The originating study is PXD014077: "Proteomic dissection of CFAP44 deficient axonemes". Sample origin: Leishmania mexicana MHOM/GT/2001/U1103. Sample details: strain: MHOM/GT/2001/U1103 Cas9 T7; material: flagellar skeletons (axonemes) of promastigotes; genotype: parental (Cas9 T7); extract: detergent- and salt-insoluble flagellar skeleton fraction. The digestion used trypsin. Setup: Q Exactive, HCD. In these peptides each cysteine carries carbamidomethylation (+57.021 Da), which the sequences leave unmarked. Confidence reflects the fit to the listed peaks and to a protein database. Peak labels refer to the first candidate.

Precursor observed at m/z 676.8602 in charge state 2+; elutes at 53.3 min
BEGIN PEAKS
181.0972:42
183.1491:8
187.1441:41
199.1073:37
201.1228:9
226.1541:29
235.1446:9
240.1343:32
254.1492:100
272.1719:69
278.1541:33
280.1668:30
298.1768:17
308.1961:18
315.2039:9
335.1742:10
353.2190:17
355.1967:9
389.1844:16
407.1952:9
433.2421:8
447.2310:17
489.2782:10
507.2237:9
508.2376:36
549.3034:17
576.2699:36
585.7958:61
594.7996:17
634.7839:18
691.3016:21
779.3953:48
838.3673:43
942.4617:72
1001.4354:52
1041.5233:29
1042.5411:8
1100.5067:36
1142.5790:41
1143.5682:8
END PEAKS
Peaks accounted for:
942.46  y8
779.40  y7
1142.58  y10
508.24  y4
278.15  y2
280.17  internal PTV-H2O
1041.52  y9
298.18  internal PTV
389.18  y3-H2O
407.20  y3
183.15  a2
Top hit: IPTVYTGLTEMK
Confidence in the match: almost certain, 99%
Close rivals: none found
PTMs: none
Calculated monoisotopic mass: 1351.7057 Da
Precursor error: +0.1 ppm
Cleavages seen: 7 of 11
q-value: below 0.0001
Protein match: H(+)-transporting two-sector ATPase (LMXM_33_3670, E9B5F8)
Taxon: Leishmania mexicana